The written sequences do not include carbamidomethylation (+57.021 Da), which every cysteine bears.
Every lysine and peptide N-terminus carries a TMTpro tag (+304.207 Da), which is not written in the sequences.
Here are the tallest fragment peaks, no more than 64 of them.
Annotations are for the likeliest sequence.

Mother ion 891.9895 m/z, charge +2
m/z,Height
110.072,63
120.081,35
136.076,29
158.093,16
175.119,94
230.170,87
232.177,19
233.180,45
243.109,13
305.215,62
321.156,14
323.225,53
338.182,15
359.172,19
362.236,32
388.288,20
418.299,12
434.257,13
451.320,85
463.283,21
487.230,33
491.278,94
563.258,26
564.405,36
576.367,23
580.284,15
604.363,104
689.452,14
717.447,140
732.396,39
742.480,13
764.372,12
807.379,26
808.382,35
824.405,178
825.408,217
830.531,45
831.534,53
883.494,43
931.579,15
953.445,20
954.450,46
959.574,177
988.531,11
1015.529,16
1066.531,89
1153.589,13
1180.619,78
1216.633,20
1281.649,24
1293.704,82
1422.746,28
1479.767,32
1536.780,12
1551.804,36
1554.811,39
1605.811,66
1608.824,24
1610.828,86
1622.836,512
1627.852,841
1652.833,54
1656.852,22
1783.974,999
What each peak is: 120.081 (imm(F)); 136.076 (imm(Y)); 158.093 (y1-NH3); 175.119 (y1); 305.215 (tag ion); 321.156 (y2-NH3); 338.182 (y2); 359.172 (internal PFN); 362.236 (b1); 463.283 (a2); 487.230 (internal PFNQ); 491.278 (b2); 563.258 (y4-NH3); 576.367 (a3); 580.284 (y4); 604.363 (b3); 689.452 (a4); 717.447 (b4); 807.379 (y6-NH3); 824.405 (y6); 830.531 (b5); 931.579 (a6); 953.445 (y7); 959.574 (b6); 1066.531 (y8)
Call: GELLLEPFNQYR
Confidence in the match: 0.99
PTMs: only the fixed ones | Elemental formula: C76[13C]7H128N18[15N]2O23 | Matched intensity: 26% | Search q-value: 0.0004 | Protein match: Myosin-10-like isoform X1 (LOC103062396, A0A9F5IRA6) | Taxon: Python bivittatus | Observed mass: 1781.964 Da | Residues the ladder does not order: P7-F8, N9-Q10

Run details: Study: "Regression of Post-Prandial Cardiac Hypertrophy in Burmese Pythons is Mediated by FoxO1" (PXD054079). Sample origin: Python bivittatus. Sample details: material: heart ventricle tissue; mixed: pooled feeding timepoints (TMT multiplex). Proteolysis: trypsin. The measurements were made on Q Exactive HF-X. Multiply charged fragments may be listed at their singly charged m/z, since the data were charge-deconvoluted.